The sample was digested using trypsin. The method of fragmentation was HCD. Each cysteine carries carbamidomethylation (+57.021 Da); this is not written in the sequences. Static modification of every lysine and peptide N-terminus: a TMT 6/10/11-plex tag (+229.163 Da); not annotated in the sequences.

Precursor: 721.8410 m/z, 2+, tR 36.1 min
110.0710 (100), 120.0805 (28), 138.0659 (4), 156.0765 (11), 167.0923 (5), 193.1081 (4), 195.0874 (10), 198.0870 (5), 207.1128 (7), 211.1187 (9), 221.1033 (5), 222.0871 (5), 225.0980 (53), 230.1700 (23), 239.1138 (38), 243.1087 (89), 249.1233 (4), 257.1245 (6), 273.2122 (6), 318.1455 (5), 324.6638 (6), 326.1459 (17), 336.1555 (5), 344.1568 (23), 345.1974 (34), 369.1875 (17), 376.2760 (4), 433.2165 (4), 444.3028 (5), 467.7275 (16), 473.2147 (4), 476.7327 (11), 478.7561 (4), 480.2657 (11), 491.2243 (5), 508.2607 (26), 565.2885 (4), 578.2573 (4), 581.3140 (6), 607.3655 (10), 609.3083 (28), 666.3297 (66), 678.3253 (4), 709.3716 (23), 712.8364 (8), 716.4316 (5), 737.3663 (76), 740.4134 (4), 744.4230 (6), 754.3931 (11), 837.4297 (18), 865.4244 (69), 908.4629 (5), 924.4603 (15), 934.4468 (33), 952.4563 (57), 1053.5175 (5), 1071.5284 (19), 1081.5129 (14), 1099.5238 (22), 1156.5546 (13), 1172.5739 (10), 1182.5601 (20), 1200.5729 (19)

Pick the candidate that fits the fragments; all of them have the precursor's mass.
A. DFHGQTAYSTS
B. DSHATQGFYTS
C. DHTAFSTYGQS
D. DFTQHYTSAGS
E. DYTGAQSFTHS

DYTGAQSFTHS, candidate E. Totals of matched b and y ions: 1 for A, 1 for B, 1 for C, 1 for D and 13 for E.

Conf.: 99%
Assigned peaks: 110.0710 -> imm. H; 243.1087 -> y2; 737.3663 -> b5; 865.4244 -> b6; 666.3297 -> b4; 952.4563 -> b7; 225.0980 -> y2-H2O; 239.1138 -> int(TH); 345.1974 -> b1; 934.4468 -> b7-H2O; 120.0805 -> imm. F; 609.3083 -> b3; 508.2607 -> b2; 344.1568 -> y3; 230.1700 -> tag ion; 709.3716 -> a5; 1099.5238 -> b8; 1182.5601 -> b9-H2O; 1071.5284 -> a8; 1200.5729 -> b9; 837.4297 -> a6; 326.1459 -> y3-H2O; 924.4603 -> a7; 1081.5129 -> b8-H2O; 480.2657 -> a2; 1172.5739 -> a9; 211.1187 -> int(TH-CO); 712.8364 -> parent-H2O^2; 581.3140 -> a3; 257.1245 -> int(GAQ); 221.1033 -> int(TH-H2O); 318.1455 -> int(SFT-H2O); 491.2243 -> y4; 336.1555 -> int(SFT); 578.2573 -> y5; 473.2147 -> y4-H2O; 249.1233 -> int(FT)